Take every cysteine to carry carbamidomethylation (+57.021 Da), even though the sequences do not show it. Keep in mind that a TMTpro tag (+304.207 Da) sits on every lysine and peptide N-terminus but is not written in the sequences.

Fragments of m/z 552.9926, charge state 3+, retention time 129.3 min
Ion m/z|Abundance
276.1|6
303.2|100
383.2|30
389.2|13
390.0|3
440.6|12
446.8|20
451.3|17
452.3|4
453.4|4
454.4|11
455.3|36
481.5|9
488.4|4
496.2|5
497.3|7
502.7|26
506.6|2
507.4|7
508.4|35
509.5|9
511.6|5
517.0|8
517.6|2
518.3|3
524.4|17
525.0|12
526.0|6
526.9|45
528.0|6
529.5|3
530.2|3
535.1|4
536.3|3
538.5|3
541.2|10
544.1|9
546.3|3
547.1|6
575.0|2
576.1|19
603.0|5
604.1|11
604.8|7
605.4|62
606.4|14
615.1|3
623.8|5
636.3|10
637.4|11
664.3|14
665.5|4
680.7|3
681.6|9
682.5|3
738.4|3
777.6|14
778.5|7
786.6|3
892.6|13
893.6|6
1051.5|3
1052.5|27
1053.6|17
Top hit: LVFIDCPGK
Match probability: 99%
Mods: only the fixed ones
Monoisotopic mass: 1655.9566 Da
Intensity explained: 61%
Bond coverage: 6 of 8
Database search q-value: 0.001
Source protein: Neurofibromin (NF1, P21359)
Taxon: Homo sapiens
Neutral mass: 1655.956 Da
Ion assignments:
| m/z | ion |
|---|---|
| 303.2 | y3^2 |
| 383.2 | y4^2 |
| 389.2 | b4^2 |
| 440.6 | y5^2 |
| 446.8 | b5^2 |
| 451.3 | y1 |
| 452.3 | y1 isotope |
| 497.3 | y6^2 |
| 508.4 | y2 |
| 509.5 | y2 isotope |
| 526.9 | b6^2 |
| 604.1 | b8^2 |
| 605.4 | y3 |
| 606.4 | y3 isotope |
| 664.3 | b3 |
| 665.5 | b3 isotope |
| 777.6 | b4 |
| 778.5 | b4 isotope |
| 892.6 | b5 |
| 893.6 | b5 isotope |
| 1052.5 | b6 |
| 1053.6 | b6 isotope |

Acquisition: Sampled organism(s): Homo sapiens. Recorded for this sample: strain: HEK293A; material: cells; extract: streptavidin pulldown of biotinylated proteins; multiplexed conditions: Galphaq(Q209L)-TurboID, Galphaq(wild type)-TurboID, TurboID-CaaX control. The protease here was trypsin. Data were collected with CID fragmentation on Orbitrap Fusion. Fragments were measured at unit resolution, so match them within 0.5 m/z.